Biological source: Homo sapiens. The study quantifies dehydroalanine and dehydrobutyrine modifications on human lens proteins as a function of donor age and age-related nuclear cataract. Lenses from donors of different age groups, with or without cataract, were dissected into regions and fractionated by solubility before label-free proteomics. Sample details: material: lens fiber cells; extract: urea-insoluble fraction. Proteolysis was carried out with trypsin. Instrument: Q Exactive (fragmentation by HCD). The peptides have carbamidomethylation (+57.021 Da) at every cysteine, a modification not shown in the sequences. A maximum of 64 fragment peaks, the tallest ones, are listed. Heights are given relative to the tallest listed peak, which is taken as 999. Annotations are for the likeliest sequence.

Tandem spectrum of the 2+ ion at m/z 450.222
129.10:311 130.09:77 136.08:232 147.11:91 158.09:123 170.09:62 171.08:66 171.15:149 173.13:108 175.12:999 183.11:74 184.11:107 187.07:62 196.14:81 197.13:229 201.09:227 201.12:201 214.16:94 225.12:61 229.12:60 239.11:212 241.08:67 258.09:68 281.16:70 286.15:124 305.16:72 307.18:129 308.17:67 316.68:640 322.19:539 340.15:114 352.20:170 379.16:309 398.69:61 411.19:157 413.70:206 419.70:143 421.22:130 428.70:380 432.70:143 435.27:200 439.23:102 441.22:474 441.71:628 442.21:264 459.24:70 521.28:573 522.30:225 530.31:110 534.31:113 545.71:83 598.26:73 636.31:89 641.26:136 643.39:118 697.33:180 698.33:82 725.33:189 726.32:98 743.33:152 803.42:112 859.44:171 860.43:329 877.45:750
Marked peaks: none
What it could be: no reliable match